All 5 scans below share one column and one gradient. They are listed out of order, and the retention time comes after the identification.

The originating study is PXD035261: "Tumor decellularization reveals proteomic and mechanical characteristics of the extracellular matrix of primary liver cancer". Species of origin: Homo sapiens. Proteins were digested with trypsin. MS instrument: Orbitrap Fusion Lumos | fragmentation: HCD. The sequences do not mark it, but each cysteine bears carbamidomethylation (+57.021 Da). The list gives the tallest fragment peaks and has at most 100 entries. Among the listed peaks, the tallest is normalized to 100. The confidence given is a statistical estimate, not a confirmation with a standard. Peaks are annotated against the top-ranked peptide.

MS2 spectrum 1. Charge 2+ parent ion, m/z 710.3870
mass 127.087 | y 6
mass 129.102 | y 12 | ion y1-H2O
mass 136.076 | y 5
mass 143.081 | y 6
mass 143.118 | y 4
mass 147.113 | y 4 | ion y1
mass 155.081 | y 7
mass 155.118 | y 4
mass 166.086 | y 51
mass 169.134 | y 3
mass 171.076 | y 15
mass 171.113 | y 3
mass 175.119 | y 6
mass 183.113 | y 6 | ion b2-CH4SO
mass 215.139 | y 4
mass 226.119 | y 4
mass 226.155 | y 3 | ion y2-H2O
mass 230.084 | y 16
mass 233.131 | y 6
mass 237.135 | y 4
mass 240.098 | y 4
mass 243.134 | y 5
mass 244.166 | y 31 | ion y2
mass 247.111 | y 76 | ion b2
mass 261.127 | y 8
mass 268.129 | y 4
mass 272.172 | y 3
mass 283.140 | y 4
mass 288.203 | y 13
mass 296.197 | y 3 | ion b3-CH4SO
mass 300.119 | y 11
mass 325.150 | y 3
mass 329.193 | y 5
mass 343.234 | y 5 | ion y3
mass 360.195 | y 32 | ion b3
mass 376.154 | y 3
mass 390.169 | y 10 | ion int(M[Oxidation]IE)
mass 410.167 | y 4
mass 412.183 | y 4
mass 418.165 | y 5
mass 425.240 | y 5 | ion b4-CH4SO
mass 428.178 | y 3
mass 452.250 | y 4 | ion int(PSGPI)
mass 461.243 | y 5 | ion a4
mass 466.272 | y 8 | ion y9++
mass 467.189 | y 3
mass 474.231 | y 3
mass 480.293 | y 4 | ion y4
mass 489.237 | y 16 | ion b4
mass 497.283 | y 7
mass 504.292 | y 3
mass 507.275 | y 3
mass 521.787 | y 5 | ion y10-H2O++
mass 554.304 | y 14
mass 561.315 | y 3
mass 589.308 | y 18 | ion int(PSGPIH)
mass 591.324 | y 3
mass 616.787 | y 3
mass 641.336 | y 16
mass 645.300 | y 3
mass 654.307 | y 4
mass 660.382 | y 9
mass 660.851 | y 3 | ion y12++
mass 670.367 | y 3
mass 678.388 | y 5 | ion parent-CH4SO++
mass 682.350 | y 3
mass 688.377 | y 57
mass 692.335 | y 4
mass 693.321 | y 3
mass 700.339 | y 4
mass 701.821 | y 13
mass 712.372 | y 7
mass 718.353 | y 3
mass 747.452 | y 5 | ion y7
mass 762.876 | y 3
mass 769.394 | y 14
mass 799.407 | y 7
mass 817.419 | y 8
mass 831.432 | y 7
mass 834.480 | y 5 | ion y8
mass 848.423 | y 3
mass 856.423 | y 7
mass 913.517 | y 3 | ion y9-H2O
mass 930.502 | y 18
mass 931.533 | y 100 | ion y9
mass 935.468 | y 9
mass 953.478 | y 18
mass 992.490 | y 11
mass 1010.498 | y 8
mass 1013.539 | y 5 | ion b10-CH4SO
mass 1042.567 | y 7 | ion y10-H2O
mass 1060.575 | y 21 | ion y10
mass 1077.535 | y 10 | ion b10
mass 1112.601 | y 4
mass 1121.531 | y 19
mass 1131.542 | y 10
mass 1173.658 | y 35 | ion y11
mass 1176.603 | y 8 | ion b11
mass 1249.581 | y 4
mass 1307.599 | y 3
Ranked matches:
  VM[Oxidation]IEPSGPIHVPK | very strong, 99%
RT: 34.6 min

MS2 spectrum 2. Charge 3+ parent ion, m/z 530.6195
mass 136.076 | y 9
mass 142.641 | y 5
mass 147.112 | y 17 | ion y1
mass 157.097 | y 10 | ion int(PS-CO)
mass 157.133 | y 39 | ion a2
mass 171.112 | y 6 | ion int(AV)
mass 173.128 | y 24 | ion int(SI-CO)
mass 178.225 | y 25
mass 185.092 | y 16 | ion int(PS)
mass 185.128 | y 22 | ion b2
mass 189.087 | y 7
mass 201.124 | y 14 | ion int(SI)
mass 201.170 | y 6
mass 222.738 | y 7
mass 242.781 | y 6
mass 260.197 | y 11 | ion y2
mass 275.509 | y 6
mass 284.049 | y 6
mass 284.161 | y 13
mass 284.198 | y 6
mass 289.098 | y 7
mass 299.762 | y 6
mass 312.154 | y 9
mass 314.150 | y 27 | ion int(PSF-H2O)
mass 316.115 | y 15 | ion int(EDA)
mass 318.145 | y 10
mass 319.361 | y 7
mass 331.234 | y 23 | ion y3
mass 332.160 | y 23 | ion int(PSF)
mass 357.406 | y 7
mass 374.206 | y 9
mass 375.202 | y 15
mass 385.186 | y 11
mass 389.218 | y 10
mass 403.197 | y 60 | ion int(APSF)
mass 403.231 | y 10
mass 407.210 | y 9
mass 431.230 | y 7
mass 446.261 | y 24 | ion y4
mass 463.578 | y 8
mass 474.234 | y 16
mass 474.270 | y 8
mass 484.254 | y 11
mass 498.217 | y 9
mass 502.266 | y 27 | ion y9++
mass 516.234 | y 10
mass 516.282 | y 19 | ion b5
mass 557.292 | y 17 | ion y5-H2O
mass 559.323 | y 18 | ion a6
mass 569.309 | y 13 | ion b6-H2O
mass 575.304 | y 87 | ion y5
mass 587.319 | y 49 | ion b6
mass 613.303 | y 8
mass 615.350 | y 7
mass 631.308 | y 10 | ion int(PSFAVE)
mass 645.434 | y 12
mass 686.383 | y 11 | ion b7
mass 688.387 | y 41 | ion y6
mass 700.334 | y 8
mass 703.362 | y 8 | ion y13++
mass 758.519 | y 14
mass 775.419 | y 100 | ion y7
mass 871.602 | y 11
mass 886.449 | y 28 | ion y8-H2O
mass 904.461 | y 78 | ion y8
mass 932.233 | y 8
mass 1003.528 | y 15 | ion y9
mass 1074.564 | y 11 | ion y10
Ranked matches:
  IAPSFAVESIEDALK | very strong, 99%
RT: 56.2 min

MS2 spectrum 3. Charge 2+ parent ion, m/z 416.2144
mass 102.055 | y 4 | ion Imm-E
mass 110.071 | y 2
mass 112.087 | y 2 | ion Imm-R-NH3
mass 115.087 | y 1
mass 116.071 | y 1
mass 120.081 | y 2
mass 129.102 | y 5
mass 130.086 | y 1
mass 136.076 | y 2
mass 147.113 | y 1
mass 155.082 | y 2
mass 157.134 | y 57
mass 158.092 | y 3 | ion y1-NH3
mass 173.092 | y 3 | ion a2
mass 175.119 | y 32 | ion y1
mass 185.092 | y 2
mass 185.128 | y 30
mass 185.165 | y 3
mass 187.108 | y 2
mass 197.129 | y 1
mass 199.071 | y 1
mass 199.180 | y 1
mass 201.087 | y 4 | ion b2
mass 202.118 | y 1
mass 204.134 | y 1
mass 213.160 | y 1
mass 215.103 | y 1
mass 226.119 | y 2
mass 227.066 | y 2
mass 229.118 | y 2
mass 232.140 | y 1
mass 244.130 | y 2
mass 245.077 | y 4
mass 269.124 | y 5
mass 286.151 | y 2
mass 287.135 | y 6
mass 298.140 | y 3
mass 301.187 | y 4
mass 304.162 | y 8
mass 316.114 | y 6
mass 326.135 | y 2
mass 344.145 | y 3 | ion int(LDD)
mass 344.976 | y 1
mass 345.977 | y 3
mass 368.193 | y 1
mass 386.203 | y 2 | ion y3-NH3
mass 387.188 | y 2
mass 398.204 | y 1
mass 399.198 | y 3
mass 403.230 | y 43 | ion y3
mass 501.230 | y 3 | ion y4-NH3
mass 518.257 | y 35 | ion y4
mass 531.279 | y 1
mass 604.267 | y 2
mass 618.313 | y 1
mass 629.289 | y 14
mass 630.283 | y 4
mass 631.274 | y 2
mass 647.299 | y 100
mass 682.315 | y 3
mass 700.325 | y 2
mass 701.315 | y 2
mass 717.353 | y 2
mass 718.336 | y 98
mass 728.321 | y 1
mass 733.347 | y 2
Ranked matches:
  AELDDLR | strong, 85%
RT: 21.1 min

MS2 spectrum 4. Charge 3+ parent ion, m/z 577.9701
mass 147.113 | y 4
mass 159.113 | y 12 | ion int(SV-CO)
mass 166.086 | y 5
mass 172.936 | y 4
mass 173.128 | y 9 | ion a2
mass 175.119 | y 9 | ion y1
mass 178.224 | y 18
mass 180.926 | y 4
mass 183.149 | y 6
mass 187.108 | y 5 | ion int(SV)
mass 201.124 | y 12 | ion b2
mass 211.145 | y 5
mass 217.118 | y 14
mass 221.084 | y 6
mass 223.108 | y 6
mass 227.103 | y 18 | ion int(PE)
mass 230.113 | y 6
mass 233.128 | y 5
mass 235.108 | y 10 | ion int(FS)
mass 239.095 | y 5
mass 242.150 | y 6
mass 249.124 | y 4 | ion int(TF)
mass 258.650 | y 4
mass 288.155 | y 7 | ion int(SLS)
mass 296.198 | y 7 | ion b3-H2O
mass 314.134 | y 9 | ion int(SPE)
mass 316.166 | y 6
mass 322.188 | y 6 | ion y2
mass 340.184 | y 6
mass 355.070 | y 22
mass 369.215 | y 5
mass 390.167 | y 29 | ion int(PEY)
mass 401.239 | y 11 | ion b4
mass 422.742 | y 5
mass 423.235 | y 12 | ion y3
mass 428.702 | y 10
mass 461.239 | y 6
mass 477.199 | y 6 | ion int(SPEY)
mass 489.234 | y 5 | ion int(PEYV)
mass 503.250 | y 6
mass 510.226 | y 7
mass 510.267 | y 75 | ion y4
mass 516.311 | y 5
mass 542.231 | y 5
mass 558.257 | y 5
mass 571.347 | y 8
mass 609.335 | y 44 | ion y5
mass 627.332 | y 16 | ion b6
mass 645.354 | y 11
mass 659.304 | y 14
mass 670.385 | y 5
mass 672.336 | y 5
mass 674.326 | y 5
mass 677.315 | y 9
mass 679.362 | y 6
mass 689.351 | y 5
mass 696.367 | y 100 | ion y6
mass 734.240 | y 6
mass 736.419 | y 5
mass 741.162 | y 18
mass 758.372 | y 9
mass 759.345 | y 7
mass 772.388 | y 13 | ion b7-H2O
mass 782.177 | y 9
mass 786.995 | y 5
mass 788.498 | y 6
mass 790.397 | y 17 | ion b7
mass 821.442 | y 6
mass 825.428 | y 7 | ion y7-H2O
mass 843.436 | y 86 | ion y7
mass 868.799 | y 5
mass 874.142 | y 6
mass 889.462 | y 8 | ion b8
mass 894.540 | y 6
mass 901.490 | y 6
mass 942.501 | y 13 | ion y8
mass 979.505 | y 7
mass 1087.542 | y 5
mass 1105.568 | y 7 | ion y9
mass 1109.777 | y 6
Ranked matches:
  ISLSPEYVFSVSTFR | very strong, 99%
RT: 55.9 min

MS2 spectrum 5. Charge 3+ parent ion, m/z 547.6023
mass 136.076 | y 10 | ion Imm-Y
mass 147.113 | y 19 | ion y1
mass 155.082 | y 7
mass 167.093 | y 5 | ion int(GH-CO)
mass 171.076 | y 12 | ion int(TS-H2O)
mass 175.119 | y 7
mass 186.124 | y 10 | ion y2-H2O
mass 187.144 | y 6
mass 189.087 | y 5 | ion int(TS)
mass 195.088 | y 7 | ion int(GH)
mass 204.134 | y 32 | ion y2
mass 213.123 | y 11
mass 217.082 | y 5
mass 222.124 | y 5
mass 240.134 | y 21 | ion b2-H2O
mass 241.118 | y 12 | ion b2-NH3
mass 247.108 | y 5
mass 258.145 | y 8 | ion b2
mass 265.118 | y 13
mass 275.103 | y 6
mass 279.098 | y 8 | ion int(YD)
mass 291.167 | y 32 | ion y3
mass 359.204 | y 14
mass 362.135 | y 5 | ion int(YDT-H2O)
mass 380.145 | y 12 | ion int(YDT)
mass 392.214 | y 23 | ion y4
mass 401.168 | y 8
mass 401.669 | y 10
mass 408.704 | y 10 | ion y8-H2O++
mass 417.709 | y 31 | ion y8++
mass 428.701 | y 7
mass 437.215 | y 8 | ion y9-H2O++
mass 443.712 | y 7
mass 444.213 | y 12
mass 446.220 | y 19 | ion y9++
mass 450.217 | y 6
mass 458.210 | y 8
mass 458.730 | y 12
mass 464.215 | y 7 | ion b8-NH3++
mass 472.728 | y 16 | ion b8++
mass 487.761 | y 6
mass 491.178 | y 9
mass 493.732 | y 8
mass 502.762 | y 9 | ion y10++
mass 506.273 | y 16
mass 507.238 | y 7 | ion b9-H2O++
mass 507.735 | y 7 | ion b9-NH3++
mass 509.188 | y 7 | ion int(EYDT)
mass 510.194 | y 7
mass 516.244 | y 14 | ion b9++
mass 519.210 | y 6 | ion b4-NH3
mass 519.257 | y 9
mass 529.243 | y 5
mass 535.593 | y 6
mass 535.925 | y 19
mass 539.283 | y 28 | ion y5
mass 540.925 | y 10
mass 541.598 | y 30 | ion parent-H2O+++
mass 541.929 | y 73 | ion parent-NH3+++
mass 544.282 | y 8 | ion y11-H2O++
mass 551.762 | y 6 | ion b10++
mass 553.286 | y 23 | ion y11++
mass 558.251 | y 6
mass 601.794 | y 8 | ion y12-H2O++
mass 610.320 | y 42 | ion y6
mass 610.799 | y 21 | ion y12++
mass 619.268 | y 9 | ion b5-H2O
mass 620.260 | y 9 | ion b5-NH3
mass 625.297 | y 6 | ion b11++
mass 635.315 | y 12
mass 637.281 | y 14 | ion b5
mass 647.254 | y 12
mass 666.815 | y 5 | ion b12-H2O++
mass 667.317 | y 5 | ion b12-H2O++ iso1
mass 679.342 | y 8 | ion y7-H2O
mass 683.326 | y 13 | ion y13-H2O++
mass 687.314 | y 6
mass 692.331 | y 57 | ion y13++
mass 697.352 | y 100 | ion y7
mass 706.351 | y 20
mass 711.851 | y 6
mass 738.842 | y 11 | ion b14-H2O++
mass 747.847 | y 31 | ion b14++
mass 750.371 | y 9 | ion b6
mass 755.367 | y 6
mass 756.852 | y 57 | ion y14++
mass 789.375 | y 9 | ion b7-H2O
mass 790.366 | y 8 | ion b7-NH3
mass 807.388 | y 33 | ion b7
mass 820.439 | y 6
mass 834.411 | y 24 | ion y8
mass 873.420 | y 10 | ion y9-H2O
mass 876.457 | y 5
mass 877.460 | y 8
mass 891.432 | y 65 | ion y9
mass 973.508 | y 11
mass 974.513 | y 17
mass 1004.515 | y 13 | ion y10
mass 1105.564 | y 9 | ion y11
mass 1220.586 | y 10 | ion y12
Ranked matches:
  KEYDTLGHSAFTSGK | very strong, 99%
Probable second peptide in the scan: ESSSHHPGIAEFPSR (3+), giving y1 175.119, b2 217.082, y3 359.204, y4 506.273, y5 635.315, y6 706.351, y8 876.457, y9 973.508
RT: 27.5 min